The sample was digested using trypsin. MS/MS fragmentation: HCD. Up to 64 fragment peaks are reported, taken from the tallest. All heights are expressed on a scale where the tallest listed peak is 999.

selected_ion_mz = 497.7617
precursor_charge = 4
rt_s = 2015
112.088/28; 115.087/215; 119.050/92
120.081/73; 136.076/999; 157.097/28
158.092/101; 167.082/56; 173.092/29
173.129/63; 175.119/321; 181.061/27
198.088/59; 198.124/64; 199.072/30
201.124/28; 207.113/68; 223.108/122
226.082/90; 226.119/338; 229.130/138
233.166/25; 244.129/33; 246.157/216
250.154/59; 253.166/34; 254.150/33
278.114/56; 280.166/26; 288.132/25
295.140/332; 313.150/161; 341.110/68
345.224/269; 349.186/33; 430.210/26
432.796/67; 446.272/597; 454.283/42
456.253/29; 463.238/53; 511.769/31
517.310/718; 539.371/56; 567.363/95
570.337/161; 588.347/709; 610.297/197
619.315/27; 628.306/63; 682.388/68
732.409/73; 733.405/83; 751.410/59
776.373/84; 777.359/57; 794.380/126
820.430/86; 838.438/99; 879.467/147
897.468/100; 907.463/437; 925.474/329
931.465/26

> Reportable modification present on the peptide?
No.

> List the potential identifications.
ENDLRPSLPQSYAATVAR (prob. 0.99)

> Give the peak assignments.
136.076 [Imm-Y] | 517.310 [y5] | 588.347 [y6] | 446.272 [y4] | 907.463 [b17²⁺] | 226.119 [internal PQ] | 295.140 [internal PQS-H2O] | 925.474 [b8] | 175.119 [y1] | 345.224 [y3] | 246.157 [y2] | 610.297 [b5-H2O] | 570.337 [y6-H2O] | 313.150 [internal PQS] | 229.130 [y2-NH3] | 794.380 [b7-H2O] | 158.092 [y1-NH3] | 838.438 [y8] | 226.082 [b2-H2O] | 820.430 [y8-H2O] | 733.405 [y7-H2O] | 341.110 [b3-H2O] | 198.124 [internal PQ-CO] | 173.129 [internal SL-CO] | 628.306 [b5] | 250.154 [y5-H2O²⁺] | 751.410 [y7] | 463.238 [b8²⁺] | 244.129 [internal AAT] | 511.769 [b9²⁺] | 173.092 [internal AT] | 201.124 [internal SL] | 112.088 [Imm-R-NH3] | 619.315 [b11²⁺]